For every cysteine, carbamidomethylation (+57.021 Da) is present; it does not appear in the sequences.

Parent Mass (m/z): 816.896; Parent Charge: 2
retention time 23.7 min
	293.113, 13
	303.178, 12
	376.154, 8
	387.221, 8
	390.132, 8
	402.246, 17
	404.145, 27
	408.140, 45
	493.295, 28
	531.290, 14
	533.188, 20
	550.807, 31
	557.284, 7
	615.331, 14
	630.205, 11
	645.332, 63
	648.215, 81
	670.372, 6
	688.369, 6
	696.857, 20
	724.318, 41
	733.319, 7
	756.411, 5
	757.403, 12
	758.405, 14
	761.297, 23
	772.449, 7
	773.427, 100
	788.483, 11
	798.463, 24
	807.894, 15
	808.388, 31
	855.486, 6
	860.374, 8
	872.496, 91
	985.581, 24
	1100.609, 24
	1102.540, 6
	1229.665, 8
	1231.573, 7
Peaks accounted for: 303.178 y2 +QR, 402.246 y3 +V, 531.290 y4 +E, 645.332 y5 +N, 773.427 y6 +K, 387.221 y6 2+, 872.496 y7 +V, 985.581 y8 +I, 493.295 y8 2+, 1100.609 y9 +D, 550.807 y9 2+, 615.331 y10 2+ +E, 696.857 y11 2+ +Y, 404.145 b3 +(pyro)-QEY, 533.188 b4 +E, 648.215 b5 +D, 761.297 b6 +I, 860.374 b7 +V, 630.205 b5-H2O, 376.154 a3, 807.894 prec-H2O 2+, 808.388 prec-NH3 2+, 293.113 internal-EY, 390.132 internal-YED-H2O, 408.140 internal-YED
Shortlist: {"(pyro)-QEYEDIVKNEVQR": 0.99}
Share of listed intensity explained: 81%; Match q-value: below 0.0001; Observed mass: 1631.777 Da; Order not fixed by the main ion series: Q1-E2, Q12-R13

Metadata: This one is from Myxococcus xanthus DK 1622. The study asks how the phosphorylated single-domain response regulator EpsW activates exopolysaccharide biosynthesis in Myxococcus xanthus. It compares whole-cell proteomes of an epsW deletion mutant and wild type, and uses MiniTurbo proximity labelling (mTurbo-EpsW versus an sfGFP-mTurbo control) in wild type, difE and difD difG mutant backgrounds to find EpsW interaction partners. Sample conditions: strain: DK1622 background; material: cells. The peptides come from proteins digested with trypsin. The fragmentation method was HCD, and the measurements were made on Orbitrap Exploris 480.